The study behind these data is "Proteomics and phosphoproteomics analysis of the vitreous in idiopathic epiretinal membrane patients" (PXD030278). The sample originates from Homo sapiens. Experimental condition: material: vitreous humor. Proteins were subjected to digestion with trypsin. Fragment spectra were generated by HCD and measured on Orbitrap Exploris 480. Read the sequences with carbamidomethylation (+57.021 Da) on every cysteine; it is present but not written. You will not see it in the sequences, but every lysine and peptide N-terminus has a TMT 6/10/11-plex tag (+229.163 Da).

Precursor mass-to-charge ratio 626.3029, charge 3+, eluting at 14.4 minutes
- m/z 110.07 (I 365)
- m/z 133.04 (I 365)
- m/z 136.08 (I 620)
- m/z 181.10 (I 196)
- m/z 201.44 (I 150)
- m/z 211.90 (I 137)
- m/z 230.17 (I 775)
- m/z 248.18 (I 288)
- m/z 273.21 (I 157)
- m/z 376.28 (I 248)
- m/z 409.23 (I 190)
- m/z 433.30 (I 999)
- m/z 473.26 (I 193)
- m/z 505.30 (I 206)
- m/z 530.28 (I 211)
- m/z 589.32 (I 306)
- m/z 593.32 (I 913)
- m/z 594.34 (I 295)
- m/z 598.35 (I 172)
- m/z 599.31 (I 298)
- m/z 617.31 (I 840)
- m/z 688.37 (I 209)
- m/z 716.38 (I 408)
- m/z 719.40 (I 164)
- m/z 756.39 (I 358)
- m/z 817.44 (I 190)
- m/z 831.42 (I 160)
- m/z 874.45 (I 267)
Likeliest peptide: NEGSVTGSCYCGK (0.99)
Mods: only the fixed ones | Elemental formula: C71[13C]8H127N19[15N]2O27S2 | Theoretical neutral mass: 1875.8861 Da | Precursor error: +0.4 ppm | Explained intensity: 72% | Bond coverage: 10 of 12 | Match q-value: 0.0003 | Protein's organism: Homo sapiens | Observed mass: 1875.887 Da | Cleavage: one end was not made by the enzyme
Fragment ions: 133.04 [C(cam) immonium], 136.08 [Y immonium], 230.17 [tag ion], 376.28 [y1], 433.30 [y2], 473.26 [b2], 530.28 [b3], 589.32 [a4], 593.32 [y3], 599.31 [b4-H2O], 617.31 [b4], 716.38 [b5], 756.39 [y4], 817.44 [b6], 874.45 [b7]